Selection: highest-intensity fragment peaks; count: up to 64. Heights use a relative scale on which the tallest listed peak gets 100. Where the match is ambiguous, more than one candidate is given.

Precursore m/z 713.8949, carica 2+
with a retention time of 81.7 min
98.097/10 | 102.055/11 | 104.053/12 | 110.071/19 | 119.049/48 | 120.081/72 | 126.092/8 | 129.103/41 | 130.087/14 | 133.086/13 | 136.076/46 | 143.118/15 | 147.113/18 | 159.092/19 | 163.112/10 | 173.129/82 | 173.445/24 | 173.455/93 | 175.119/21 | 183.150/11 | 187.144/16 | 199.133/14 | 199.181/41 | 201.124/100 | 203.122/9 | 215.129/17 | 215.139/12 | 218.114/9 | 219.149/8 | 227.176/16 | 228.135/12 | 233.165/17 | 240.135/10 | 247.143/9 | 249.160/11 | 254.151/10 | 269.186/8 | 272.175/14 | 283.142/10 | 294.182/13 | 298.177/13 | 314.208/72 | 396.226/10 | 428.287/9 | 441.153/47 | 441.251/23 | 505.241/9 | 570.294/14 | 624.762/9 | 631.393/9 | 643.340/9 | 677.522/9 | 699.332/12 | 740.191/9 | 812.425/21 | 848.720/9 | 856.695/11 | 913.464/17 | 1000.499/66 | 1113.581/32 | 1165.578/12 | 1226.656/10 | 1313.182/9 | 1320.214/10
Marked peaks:
- y1 +K, 147.113
- y2 +F, 294.182
- y3 +F, 441.251
- y4 +E, 570.294
- y5 +E, 699.332
- y6 +I, 812.425
- y7 +T, 913.464
- y8 +S, 1000.499
- y9 +I, 1113.581
- y10 +L, 1226.656
- b2 +SL, 201.124
- b3 +L, 314.208
- y1-H2O, 129.103
- y1-NH3, 130.087
- a2, 173.129
- internal TI-CO, 187.144
- internal LL-CO, 199.181
- internal TI, 215.139
- internal LL, 227.176
- immonium E, 102.055
- immonium F, 120.081
Peptide matches:
1. SLLISTIEEFFK | 0.99
Molecular formula: C68H107N13O20; Intensity explained: 50%; Order not fixed by the main ion series: S1-L2

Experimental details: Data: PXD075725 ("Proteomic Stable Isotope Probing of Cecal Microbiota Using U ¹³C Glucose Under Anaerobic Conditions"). Proteins extracted from anaerobic cultures, FASP trypsin digestion (30 kDa filters), desalted; 1 µg peptides on XSelect CSH C18 nanoLC, 90 min gradient, Orbitrap Fusion DDA, HCD MS2 at 30,000 resolution, 5 m/z isolation window. Recorded for this sample: organism: mouse cecal microbiota; treatment: 100% U-13C glucose labelling; medium: deoxygenated M9 medium with 0.3 g/L sodium thioglycolate; setting: anaerobic incubation. The protease here was trypsin. Instrument: Orbitrap Fusion Lumos, HCD.